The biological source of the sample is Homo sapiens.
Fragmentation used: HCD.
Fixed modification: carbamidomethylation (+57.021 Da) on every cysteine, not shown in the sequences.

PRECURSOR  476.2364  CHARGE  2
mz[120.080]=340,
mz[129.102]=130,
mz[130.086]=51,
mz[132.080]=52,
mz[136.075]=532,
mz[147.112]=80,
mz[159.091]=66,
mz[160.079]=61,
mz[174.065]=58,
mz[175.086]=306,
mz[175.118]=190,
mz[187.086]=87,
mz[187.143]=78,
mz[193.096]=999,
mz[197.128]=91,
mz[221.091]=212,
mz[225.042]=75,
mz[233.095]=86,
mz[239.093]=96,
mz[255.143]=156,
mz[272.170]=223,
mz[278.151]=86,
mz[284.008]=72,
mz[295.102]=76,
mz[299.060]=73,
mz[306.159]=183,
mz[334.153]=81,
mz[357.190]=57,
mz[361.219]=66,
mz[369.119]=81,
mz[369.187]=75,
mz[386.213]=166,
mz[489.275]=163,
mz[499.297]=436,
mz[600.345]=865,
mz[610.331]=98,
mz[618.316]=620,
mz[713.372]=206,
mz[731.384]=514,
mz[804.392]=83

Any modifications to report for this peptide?
Modifications to report: none.

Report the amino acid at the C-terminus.
Arginine (R).

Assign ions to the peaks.
mz,ion
175.118,y(1) +R
272.170,y(2) +P
386.213,y(3) +N
499.297,y(4) +L
600.345,y(5) +T
731.384,y(6) +M
221.091,b(2) +GY
255.143,y(2)-NH3
369.187,y(3)-NH3
713.372,y(6)-H2O
357.190,y(6)-H2O(2+)
193.096,a(2)
233.095,int(MT)
136.075,immonium Y

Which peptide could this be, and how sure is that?
GYMTLNPR (secure, 99%)

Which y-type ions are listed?
y1, y2, y3, y4, y5 and y6.

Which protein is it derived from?
Low affinity immunoglobulin gamma Fc region receptor II-a (FCGR2A, P12318), residues 287 to 294; it is shared, with other genes numbering 1.

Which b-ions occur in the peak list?
b2.